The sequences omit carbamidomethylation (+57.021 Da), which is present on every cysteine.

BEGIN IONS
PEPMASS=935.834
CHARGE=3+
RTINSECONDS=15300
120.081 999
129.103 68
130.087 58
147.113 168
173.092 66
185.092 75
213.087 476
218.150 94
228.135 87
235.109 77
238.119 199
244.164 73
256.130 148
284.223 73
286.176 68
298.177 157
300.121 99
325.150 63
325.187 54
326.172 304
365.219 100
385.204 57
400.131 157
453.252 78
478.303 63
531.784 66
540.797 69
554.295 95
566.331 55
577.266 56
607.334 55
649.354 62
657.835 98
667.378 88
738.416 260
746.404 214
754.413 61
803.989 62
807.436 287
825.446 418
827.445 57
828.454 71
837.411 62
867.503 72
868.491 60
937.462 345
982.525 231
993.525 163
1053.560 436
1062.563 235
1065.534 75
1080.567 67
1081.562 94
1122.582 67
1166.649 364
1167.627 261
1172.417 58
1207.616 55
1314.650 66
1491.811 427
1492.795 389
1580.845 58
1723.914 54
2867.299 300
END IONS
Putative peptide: TPVQQLASPASFSPDILADIFELFAK
Conf.: 0.98
Competing matches: -
Modifications: none; Molecular formula: C131H201N29O39; Taxon: Homo sapiens; Neutral mass: 2804.480 Da; Order taken from the database: T1-V3, P9-A10, F12-S13, P14-I16, F21-E22
Marked peaks: 120.081 imm. F | 129.103 y1-H2O | 130.087 y1-NH3 | 147.113 y1 | 185.092 SP internal | 213.087 PD internal | 218.150 y2 | 228.135 VQ internal | 235.109 SF internal | 238.119 ASP-H2O internal | 256.130 ASP internal | 298.177 b3 | 300.121 SPD internal | 325.187 PVQ internal | 326.172 PDI internal | 365.219 y3 | 478.303 y4 | 554.295 b5 | 566.331 PVQQL internal | 667.378 b6 | 738.416 b7 | 746.404 y13++ | 754.413 y6 | 807.436 b8-H2O | 825.446 b8 | 867.503 y7 | 982.525 y8 | 993.525 b10 | 1053.560 y9 | 1062.563 b11-H2O | 1080.567 b11 | 1166.649 y10 | 1491.811 y13

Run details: Sample organism: Homo sapiens. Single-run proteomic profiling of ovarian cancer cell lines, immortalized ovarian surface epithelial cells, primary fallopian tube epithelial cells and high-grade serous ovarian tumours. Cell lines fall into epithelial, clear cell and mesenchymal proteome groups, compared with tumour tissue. Sample details: material: cell line; strain: TOV112D. Protein cleavage by trypsin. The fragmentation method was HCD.